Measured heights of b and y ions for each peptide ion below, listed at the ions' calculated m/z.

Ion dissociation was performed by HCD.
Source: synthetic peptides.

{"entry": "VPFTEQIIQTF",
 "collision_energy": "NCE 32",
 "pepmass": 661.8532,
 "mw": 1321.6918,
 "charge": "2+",
 "ions": [[166.086,93,"y_1"],[197.128,10,"b_2"],[267.134,80,"y_2"],[344.197,5,"b_3"],[395.193,6,"y_3"],[445.245,6,"b_4"],[574.287,14,"b_5"],[702.346,79,"b_6"],[815.430,100,"b_7"],[928.514,31,"b_8"],[1056.572,8,"b_9"]]}

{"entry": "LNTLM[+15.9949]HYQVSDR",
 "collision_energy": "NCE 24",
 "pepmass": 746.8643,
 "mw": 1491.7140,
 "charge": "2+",
 "ions": [[175.119,41,"y_1"],[329.182,25,"b_3"],[377.178,29,"y_3"],[476.246,15,"y_4"],[526.235,9,"y_8++"],[582.777,32,"y_9++"],[589.301,12,"b_5"],[604.305,47,"y_5"],[633.301,100,"y_10++"],[690.322,40,"y_11++"],[726.360,12,"b_6"],[767.368,50,"y_6"],[889.424,15,"b_7"],[904.427,79,"y_7"],[1017.482,10,"b_8"],[1051.463,35,"y_8"],[1116.551,15,"b_9"],[1318.610,26,"b_11"]]}

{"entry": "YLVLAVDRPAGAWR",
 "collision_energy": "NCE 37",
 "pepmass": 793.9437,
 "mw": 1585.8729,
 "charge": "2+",
 "ions": [[175.119,44,"y_1"],[277.155,100,"b_2"],[361.198,3,"y_2"],[376.223,33,"b_3"],[407.228,71,"y_7++"],[489.257,2,"y_4"],[489.307,4,"b_4"],[514.275,2,"y_9++"],[549.794,3,"y_10++"],[560.344,3,"b_5"],[606.336,5,"y_11++"],[655.870,10,"y_12++"],[657.347,41,"y_6"],[712.412,5,"y_13++"],[774.440,2,"b_7"],[813.448,8,"y_7"],[928.475,1,"y_8"],[930.541,5,"b_8"],[1027.543,5,"y_9"],[1098.580,4,"y_10"],[1155.652,2,"b_11"],[1226.689,3,"b_12"],[1310.733,2,"y_12"],[1412.769,6,"b_13"]]}

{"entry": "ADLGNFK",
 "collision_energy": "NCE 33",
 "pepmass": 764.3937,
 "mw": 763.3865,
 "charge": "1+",
 "ions": [[147.113,23,"y_1"],[187.071,5,"b_2"],[294.181,64,"y_2"],[300.155,12,"b_3"],[357.177,13,"b_4"],[408.224,30,"y_3"],[465.246,50,"y_4"],[471.220,26,"b_5"],[578.330,100,"y_5"],[618.288,17,"b_6"],[693.357,8,"y_6"]]}

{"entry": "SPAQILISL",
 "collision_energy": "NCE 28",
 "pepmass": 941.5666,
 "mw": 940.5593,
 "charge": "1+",
 "ions": [[185.092,3,"b_2"],[219.134,1,"y_2"],[256.129,5,"b_3"],[332.218,1,"y_3"],[384.188,55,"b_4"],[497.272,75,"b_5"],[558.386,1,"y_5"],[610.356,100,"b_6"],[686.445,2,"y_6"],[723.440,47,"b_7"],[810.472,10,"b_8"]]}

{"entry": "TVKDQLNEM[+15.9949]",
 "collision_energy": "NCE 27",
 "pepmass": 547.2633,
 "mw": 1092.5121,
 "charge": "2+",
 "ions": [[166.053,100,"y_1"],[201.123,40,"b_2"],[295.096,25,"y_2"],[329.218,3,"b_3"],[400.219,4,"b_7++"],[409.139,29,"y_3"],[444.245,9,"b_4"],[464.740,8,"b_8++"],[496.740,2,"y_8++"],[522.223,12,"y_4"],[572.304,20,"b_5"],[650.281,2,"y_5"],[685.388,34,"b_6"],[765.308,4,"y_6"],[799.431,24,"b_7"],[893.403,85,"y_7"],[928.473,29,"b_8"],[992.472,3,"y_8"]]}

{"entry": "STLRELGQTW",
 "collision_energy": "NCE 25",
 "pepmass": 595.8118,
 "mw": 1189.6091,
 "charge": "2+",
 "ions": [[189.087,4,"b_2"],[205.097,51,"y_1"],[306.145,76,"y_2"],[443.243,7,"b_8++"],[458.272,5,"b_4"],[491.225,3,"y_4"],[493.767,20,"b_9++"],[587.315,40,"b_5"],[604.309,1,"y_5"],[700.399,37,"b_6"],[757.420,14,"b_7"],[885.479,100,"b_8"],[889.453,3,"y_7"],[986.527,73,"b_9"],[1002.537,5,"y_8"]]}

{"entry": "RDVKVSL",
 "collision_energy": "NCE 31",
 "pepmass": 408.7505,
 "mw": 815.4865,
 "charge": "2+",
 "ions": [[132.102,29,"y_1"],[219.134,71,"y_2"],[250.153,3,"b_4++"],[272.135,21,"b_2"],[299.687,36,"b_5++"],[318.202,2,"y_3"],[343.203,31,"b_6++"],[371.204,23,"b_3"],[499.299,100,"b_4"],[598.367,34,"b_5"],[685.399,6,"b_6"]]}

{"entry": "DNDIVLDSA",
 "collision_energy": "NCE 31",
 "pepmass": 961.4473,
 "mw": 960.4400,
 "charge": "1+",
 "ions": [[177.087,3,"y_2"],[230.077,11,"b_2"],[292.114,3,"y_3"],[345.104,100,"b_3"],[458.188,41,"b_4"],[557.257,15,"b_5"]]}

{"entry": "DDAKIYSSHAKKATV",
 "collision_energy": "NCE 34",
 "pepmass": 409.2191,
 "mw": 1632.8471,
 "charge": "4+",
 "ions": [[110.071,26,"immonium H"],[118.086,15,"y_1"],[219.134,20,"y_2"],[231.061,14,"b_2"],[290.171,2,"y_3"],[302.098,2,"b_3"],[309.203,2,"y_6++"],[364.533,3,"y_10+++"],[377.732,32,"y_7++"],[402.228,2,"y_11+++"],[418.266,7,"y_4"],[421.248,25,"y_8++"],[430.193,2,"b_4"],[444.926,10,"y_12+++"],[464.764,100,"y_9++"],[468.605,13,"y_13+++"],[506.947,12,"y_14+++"],[543.277,8,"b_5"],[546.296,64,"y_10++"],[602.838,38,"y_11++"],[617.398,16,"y_6"],[666.885,4,"y_12++"],[754.457,5,"y_7"],[841.489,2,"y_8"],[928.521,4,"y_9"]]}